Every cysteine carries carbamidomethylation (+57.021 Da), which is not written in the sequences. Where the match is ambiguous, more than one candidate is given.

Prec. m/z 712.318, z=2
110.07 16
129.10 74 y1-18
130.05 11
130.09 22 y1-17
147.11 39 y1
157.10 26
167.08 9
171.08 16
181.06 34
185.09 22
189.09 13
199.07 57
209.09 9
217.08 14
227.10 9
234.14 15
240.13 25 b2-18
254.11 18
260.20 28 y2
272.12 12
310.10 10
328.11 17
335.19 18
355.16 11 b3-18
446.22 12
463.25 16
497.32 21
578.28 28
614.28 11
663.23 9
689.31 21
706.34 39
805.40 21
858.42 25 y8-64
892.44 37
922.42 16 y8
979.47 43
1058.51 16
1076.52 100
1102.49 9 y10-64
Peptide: EKDEPM[Oxidation]DTSDIK
Reliability: probable
Modifications: oxidation on M6; Monoisotopic mass: 1422.6184 Da; Matched intensity: 26%; Cleavages seen: 3 of 11; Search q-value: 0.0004; Order not fixed by the main ion series: E1-E4, P5-D10

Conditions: Species listed for the study: Spodoptera frugiperda and Trichoplusia ni. Protein digestion was performed with trypsin. Fragment m/z values are singly charged equivalents where a charge could be assigned, and as recorded otherwise.